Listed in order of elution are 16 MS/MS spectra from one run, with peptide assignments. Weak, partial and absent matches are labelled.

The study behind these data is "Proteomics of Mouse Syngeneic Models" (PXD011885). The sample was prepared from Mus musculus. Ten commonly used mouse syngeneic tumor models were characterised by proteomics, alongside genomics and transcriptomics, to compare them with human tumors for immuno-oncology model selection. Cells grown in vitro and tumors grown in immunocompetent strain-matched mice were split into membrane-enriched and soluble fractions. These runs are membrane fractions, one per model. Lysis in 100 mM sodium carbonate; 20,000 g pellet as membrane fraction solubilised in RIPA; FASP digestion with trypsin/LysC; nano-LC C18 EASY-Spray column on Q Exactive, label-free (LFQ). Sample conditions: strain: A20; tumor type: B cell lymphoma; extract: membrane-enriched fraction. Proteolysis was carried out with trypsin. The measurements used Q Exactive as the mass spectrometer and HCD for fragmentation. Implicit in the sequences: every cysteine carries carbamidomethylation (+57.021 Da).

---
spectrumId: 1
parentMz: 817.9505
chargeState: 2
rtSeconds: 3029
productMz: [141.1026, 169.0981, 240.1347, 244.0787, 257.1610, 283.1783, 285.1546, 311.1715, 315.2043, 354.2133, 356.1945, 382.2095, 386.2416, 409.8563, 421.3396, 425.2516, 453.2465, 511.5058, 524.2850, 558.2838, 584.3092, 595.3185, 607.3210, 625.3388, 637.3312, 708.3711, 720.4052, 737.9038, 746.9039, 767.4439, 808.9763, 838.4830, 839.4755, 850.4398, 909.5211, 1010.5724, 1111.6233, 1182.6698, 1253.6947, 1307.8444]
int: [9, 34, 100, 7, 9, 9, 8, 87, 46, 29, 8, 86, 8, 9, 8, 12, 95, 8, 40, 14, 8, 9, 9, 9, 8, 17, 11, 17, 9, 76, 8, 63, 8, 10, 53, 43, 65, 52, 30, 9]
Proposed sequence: IHTTPDTPEIRQVK
Est. probability: 40%
Other candidates: TRPPKDSTPGSGPLPK 10%
Another sequence also explains some of the peaks.
Assigned peaks (best match): {"y10": 1182.67, "b4": 453.25, "a4": 425.25}

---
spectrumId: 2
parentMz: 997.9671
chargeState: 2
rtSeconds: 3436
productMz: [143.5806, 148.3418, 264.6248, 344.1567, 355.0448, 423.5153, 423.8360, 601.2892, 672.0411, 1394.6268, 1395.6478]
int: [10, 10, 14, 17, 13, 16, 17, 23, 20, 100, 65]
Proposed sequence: NTQKEPISDNQGMEEFK
Est. probability: 60%
Other candidates: none close
Assigned peaks: {"y12": 1394.63, "b3": 344.16, "b5": 601.29}

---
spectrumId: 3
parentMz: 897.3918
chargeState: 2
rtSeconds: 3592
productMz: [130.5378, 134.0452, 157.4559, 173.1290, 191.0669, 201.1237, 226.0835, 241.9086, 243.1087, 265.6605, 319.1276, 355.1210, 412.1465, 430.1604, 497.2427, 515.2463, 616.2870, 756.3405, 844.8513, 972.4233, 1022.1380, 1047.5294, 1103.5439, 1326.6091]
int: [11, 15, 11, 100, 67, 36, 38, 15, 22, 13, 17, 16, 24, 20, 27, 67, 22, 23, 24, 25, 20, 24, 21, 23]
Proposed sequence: TVENATSGETLEENGAGD
Est. probability: 90%
Other candidates: none close
Assigned peaks: {"y1": 134.05, "y2": 191.07, "y4": 319.13, "b2": 201.12, "b5": 515.25, "b10-18": 972.42, "a2": 173.13, "internal NGA": 243.11, "internal EENG": 430.16}

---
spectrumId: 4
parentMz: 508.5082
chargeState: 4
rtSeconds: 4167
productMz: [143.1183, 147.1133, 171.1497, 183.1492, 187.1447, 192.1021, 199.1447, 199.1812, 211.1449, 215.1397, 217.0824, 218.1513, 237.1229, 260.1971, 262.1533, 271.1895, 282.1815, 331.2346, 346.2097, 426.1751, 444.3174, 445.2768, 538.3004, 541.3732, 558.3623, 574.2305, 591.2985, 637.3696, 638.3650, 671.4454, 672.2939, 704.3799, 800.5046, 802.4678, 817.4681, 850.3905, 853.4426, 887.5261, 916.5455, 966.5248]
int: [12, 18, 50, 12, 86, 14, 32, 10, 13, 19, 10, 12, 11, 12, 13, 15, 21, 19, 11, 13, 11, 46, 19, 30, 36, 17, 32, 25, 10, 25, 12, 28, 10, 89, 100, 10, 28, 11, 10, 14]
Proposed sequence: YTCYVHHEGLTEPLALK
Est. probability: 90%
Other candidates: none close
Assigned peaks: {"y1": 147.11, "y2": 260.20, "y3": 331.23, "y4": 444.32, "y5": 541.37, "y5^2": 271.19, "b9^2": 574.23, "b11-18^2": 672.29, "a2": 237.12}

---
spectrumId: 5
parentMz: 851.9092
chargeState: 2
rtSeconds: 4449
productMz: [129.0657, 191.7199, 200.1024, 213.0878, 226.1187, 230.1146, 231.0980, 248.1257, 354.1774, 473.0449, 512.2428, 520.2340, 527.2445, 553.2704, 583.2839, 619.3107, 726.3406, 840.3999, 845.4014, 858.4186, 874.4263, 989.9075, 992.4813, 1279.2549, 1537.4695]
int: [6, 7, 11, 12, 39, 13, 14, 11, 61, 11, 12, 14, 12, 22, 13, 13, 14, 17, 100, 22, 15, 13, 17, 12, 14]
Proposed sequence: ASPQQAQFPEVGSGAQT
Est. probability: 90%
Other candidates: none close
Assigned peaks: {"y2": 248.13, "y6": 520.23, "y7": 619.31, "y9": 845.40, "y10": 992.48, "b5": 512.24, "b6": 583.28, "b8": 858.42, "y2-18": 230.11, "y2-17": 231.10, "b8-18": 840.40, "internal GA": 129.07, "internal QA": 200.10, "internal PQ": 226.12, "internal PQQ": 354.18, "internal PEVGSG": 527.24}

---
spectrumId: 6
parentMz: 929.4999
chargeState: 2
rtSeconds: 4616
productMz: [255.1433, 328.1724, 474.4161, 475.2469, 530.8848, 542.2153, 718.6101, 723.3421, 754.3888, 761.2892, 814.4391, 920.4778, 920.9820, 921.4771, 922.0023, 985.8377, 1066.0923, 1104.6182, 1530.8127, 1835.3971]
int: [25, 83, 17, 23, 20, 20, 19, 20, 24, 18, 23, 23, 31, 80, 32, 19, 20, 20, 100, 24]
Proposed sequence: NGRPVTEGVSETVFLPR
Est. probability: 60%
Other candidates: none close
Assigned peaks: {"y10": 1104.62, "y14": 1530.81, "b3": 328.17, "b7": 754.39, "y2-17": 255.14, "prec-18^2": 920.48, "prec-17^2": 920.98}

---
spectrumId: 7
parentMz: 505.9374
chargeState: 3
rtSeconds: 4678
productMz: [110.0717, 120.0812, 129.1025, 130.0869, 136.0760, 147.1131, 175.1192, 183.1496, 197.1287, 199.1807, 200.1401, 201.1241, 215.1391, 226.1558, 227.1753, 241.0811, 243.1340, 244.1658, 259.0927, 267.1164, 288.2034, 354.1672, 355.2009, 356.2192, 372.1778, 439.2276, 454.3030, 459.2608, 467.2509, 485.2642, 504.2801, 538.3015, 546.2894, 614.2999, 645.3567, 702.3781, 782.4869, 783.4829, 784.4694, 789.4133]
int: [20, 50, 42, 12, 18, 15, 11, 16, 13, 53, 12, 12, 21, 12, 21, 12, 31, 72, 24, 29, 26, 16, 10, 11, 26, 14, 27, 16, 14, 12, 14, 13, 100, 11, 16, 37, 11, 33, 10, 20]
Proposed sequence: EEIIELSGVSSQPK
Est. probability: 99%
Other candidates: none close
Assigned peaks: {"y1": 147.11, "y2": 244.17, "y4": 459.26, "y5": 546.29, "y6": 645.36, "y7": 702.38, "y8": 789.41, "b2": 259.09, "b3": 372.18, "b4": 485.26, "b5": 614.30, "y1-18": 129.10, "y1-17": 130.09, "y2-18": 226.16, "y3-17": 355.20, "b2-18": 241.08, "b3-18": 354.17, "b4-18": 467.25, "internal II-28": 199.18, "internal LS": 201.12, "internal EI-28": 215.14, "internal II": 227.18, "internal EI": 243.13, "internal EII": 356.22}

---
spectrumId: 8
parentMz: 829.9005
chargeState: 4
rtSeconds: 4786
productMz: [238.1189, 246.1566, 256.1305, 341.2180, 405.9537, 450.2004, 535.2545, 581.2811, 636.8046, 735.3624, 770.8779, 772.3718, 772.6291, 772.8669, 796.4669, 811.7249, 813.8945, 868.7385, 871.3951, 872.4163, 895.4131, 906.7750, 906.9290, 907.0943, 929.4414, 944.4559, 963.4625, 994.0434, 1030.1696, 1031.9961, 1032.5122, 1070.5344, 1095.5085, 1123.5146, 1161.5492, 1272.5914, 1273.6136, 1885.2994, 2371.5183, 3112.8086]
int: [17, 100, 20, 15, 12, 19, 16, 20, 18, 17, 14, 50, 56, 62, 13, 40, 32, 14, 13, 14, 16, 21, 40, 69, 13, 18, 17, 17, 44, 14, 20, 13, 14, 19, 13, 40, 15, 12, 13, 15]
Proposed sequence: ETPSAINGNPSWHLADSPAVNGATGHSSSLDAR
Est. probability: 90%
Other candidates: none close
Assigned peaks: {"y2": 246.16, "y7": 735.36, "y8": 872.42, "y9": 929.44, "y13": 1272.59, "y13^2": 636.80, "y17^2": 813.89, "y18^2": 871.40, "y18^3": 581.28, "y19^2": 906.93, "y20^2": 963.46, "y21^2": 1032.00, "y24^3": 811.72, "y26^3": 868.74, "y27^3": 906.78, "y28^3": 944.46, "y31^4": 772.37, "internal PSA-18": 238.12, "internal PSA": 256.13, "y31^4 M+1": 772.63}

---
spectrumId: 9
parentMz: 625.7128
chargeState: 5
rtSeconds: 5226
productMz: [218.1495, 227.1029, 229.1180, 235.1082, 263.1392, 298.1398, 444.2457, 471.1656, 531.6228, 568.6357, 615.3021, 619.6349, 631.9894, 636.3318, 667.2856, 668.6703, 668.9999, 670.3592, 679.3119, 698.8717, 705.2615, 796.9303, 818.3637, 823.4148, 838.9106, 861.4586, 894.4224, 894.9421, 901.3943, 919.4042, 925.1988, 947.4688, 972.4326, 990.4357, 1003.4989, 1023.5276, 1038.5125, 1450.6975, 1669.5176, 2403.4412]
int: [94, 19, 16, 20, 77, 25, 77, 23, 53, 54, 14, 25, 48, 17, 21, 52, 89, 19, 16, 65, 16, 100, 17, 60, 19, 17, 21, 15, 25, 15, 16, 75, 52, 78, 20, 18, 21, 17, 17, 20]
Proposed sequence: SFSMHDLTAIQGDEPVGHRPYQTLPEAK
Est. probability: 90%
Other candidates: none close
Assigned peaks: {"y2": 218.15, "y4": 444.25, "y11^2": 670.36, "y12^2": 698.87, "y14^2": 796.93, "y14^3": 531.62, "y15^2": 861.46, "y17^2": 947.47, "y17^3": 631.99, "b2": 235.11, "b6": 705.26, "b7": 818.36, "b8": 919.40, "b9": 990.44, "b24^3": 894.42, "b8-18": 901.39, "b9-18": 972.43, "internal EP": 227.10, "internal DL": 229.12, "internal PEA": 298.14, "internal SMHD": 471.17}

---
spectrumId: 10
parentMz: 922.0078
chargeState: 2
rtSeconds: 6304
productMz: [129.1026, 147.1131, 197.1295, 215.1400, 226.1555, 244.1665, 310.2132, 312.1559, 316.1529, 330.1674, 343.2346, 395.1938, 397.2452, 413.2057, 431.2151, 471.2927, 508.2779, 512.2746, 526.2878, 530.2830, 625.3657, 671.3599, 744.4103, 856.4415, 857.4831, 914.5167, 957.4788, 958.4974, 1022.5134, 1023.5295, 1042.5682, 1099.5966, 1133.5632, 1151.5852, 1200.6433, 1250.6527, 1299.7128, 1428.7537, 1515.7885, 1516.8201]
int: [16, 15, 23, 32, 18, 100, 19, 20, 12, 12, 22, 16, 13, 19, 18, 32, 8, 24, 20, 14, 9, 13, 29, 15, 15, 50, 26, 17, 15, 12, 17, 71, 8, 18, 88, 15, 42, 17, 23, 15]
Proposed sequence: LTLSEVTGQGLCIGAVPK
Est. probability: 99%
Other candidates: none close
Assigned peaks: {"y1": 147.11, "y2": 244.17, "y3": 343.23, "y5": 471.29, "y8": 857.48, "y9": 914.52, "y10": 1042.57, "y12": 1200.64, "y13": 1299.71, "y14": 1428.75, "y15": 1515.79, "b2": 215.14, "b7": 744.41, "b11": 1099.60, "y1-18": 129.10, "y2-18": 226.16, "b2-18": 197.13, "b3-18": 310.21, "b4-18": 397.25, "b5-18": 526.29, "internal LSE-18": 312.16, "internal SEV": 316.15, "internal LSE": 330.17, "internal TLSE": 431.22}

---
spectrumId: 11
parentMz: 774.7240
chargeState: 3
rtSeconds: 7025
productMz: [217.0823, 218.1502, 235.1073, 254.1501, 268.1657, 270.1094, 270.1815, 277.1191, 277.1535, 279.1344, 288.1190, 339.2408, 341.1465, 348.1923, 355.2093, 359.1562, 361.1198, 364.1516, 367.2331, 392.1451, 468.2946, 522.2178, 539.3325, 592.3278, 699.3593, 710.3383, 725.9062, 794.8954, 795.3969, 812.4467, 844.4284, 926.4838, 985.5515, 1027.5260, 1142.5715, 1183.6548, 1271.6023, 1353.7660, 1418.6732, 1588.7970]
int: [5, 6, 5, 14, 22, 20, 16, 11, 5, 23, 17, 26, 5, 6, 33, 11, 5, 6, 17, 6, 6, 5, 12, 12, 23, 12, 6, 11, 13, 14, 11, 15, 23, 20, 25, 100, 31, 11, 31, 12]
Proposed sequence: GIFSSELGTTQDTQNALLAEAR
Est. probability: 60%
Other candidates: none close
Assigned peaks: {"y9": 985.55, "y15": 1588.80, "y15^2": 794.90, "y15^2 M+1": 795.40}

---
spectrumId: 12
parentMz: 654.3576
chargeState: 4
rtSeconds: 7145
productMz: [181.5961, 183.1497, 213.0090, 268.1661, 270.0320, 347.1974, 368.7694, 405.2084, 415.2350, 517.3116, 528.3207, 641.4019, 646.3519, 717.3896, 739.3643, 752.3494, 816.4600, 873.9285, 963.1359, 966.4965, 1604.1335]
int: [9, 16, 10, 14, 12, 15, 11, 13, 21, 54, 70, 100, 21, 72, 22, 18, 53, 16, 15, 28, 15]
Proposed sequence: IPIGFIPLGQTSSLSHTLFAESGNK
Est. probability: 90%
Other candidates: none close
Assigned peaks: {"y4": 405.21, "y7": 752.35, "y9": 966.50, "y14^2": 739.36, "b5": 528.32, "b6": 641.40, "y17-17^2": 873.93, "a2": 183.15, "internal PIG": 268.17, "internal PIGF": 415.24}
Probably mixed in: DTNGENIAESLVAEGLATR [z=3] - y5 517.31, y6 646.35, y7 717.39, y8 816.46

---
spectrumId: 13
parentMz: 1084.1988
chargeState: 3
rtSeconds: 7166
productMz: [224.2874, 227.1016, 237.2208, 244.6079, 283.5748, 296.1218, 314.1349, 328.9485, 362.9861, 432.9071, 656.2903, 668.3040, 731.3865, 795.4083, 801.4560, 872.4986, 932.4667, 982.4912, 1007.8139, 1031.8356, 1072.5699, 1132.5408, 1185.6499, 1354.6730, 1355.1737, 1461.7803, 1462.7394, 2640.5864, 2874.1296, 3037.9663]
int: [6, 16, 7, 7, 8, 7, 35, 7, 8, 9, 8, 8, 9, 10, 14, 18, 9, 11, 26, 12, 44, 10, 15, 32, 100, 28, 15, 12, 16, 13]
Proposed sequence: SAAPESPGYQWLSDGSGVFEIAEASGVRPGTK
Est. probability: 60%
Other candidates: none close
Assigned peaks: {"y8": 801.46, "y9": 872.50, "y11": 1072.57, "y12": 1185.65, "y14": 1461.78, "y14^2": 731.39, "y20^2": 982.49, "y26^2": 1354.67, "internal PES-18": 296.12, "internal PES": 314.13, "y26^2 M+1": 1355.17}

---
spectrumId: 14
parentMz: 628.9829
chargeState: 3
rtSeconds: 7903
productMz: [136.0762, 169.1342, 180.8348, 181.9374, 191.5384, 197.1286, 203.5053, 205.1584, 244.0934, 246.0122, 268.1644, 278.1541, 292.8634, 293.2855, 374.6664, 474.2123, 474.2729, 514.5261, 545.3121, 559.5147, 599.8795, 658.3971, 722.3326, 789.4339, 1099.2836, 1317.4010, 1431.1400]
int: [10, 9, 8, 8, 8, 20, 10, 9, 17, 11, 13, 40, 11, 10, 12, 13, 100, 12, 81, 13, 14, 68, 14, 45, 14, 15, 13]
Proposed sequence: AGFSETFLNEMIAPVMK
Est. probability: 90%
Other candidates: none close
Assigned peaks: {"y2": 278.15, "y4": 474.27, "y5": 545.31, "y6": 658.40, "y7": 789.43, "internal PV-28": 169.13, "internal PV": 197.13, "internal NE": 244.09, "internal APV": 268.16}

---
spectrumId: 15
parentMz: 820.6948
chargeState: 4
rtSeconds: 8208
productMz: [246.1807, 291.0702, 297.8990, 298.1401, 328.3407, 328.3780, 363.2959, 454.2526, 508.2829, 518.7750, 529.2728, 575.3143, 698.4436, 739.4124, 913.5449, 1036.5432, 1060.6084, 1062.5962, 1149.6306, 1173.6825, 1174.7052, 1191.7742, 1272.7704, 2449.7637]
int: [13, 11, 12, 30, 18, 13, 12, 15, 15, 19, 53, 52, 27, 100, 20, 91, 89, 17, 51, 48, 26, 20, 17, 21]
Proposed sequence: RDGSIPLPAEILAGGCAGGSQVIFTNPLEIVK
Est. probability: 90%
Other candidates: none close
Assigned peaks: {"y2": 246.18, "y6": 698.44, "y8": 913.54, "y9": 1060.61, "y10": 1173.68, "y11": 1272.77, "b5": 529.27, "b7": 739.41, "b9^2": 454.25, "b10": 1036.54, "b10^2": 518.78, "b11": 1149.63, "b11^2": 575.31, "internal PAE": 298.14}

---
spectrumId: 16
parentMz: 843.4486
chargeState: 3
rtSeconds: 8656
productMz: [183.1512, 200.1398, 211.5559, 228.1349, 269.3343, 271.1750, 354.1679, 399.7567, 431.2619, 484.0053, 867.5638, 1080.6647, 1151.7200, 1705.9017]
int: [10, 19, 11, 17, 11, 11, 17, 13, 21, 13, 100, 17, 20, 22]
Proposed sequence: EELDSLMTDETIANVPILILGNK
Est. probability: 60%
Other candidates: none close
Assigned peaks: {"y4": 431.26, "y8": 867.56, "y10": 1080.66, "y11": 1151.72, "b3-18": 354.17}